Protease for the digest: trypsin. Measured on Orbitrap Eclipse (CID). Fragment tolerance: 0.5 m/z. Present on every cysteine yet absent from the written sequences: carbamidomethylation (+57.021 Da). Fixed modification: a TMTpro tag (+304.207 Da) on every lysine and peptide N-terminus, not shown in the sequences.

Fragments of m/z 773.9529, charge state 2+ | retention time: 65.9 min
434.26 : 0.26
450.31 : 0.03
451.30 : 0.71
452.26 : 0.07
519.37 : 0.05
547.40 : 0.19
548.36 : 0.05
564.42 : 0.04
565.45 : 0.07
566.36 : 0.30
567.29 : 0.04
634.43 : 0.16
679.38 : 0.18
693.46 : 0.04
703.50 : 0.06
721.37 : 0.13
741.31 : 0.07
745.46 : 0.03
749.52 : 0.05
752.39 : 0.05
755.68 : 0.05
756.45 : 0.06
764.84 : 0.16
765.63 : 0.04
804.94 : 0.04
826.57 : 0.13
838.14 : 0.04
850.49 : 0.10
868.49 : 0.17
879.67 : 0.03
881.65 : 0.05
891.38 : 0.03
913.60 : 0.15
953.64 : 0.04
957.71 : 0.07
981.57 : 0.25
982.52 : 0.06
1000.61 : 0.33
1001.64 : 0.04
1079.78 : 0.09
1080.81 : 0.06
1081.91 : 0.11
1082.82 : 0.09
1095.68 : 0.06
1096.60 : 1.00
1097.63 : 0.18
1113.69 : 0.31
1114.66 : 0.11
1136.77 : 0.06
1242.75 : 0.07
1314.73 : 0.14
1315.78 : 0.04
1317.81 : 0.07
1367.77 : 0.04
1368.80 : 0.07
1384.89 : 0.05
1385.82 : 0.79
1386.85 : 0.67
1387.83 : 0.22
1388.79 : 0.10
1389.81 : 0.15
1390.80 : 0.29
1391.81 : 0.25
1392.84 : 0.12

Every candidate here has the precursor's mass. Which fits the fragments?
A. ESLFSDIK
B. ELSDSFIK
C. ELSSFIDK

C, i.e. ELSSFIDK. Per candidate, the matched b and y ions number 9 for A, 10 for B and 14 for C.

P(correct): 99%
Assignments: 451.30 is y1 | 566.36 is y2 | 679.38 is y3 | 826.57 is y4 | 913.60 is y5 | 1000.61 is y6 | 1113.69 is y7 | 434.26 is b1 | 547.40 is b2 | 634.43 is b3 | 721.37 is b4 | 868.49 is b5 | 981.57 is b6 | 1096.60 is b7 | 1095.68 is y7-H2O | 703.50 is b4-H2O | 850.49 is b5-H2O | 519.37 is a2 | 693.46 is a4 | 953.64 is a6 | 764.84 is prec-H2O++ | 452.26 is y1 iso1 | 567.29 is y2 iso1 | 1001.64 is y6 iso1 | 1097.63 is b7 iso1 | 1114.66 is y7 iso1